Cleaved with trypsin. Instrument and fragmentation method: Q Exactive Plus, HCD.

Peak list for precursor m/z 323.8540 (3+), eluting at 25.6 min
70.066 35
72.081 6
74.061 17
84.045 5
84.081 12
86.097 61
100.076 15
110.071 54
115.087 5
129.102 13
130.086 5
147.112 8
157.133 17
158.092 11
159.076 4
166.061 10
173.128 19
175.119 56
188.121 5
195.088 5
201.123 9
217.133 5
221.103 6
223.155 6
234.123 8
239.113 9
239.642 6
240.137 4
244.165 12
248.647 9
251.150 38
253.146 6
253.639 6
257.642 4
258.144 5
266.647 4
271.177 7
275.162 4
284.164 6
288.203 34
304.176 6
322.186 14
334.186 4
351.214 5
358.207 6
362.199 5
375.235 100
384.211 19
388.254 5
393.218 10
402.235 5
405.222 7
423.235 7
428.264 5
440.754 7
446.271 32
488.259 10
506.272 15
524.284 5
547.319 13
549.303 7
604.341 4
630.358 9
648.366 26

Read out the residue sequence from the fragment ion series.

The precursor, m/z 323.8540 with charge state 3+, has neutral mass 968.540 Da.

From the C-terminus, the y series, with water plus one proton (19.018) as its origin:
y1 175.119: +156.101 = R
y2 288.203: +113.084 = L/I
y3 375.235: +87.032 = S
y4 446.271: +71.036 = A
y5 547.319: +101.048 = T
y6 648.366: +101.047 = T
The gap from the last y ion to the whole peptide (MH+) is 321.18, which corresponds to a gap of unknown composition

b ladder as read from the N-terminus, with a proton (1.007) as the base:
b? 322.186: +321.179 = a gap of unknown composition
b? 423.235: +101.049 = T
b? 524.284: +101.049 = T

Result: <gap 321.179>TTASLR, incomplete where a mass is shown. Read L as L or I.

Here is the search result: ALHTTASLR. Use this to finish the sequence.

321.179: ALH, 321.180 by calculation
The peptide's calculated mass is 968.540 Da.

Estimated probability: 99%
Peak assignments:
mz,ion
175.119,y1
288.203,y2
375.235,y3
188.121,y3^2
446.271,y4
547.319,y5
648.366,y6
393.218,y7^2
322.186,b3
423.235,b4
524.284,b5
158.092,y1-NH3
271.177,y2-NH3
358.207,y3-NH3
428.264,y4-H2O
630.358,y6-H2O
384.211,y7-H2O^2
440.754,y8-H2O^2
304.176,b3-H2O
405.222,b4-H2O
506.272,b5-H2O
253.639,b5-H2O^2
157.133,a2
159.076,int(AS)
173.128,int(SL-CO)
201.123,int(SL)
221.103,int(HT-H2O)
223.155,int(LH-CO)
239.113,int(HT)
251.150,int(LH)
74.061,Imm-T
86.097,Imm-L/I
110.071,Imm-H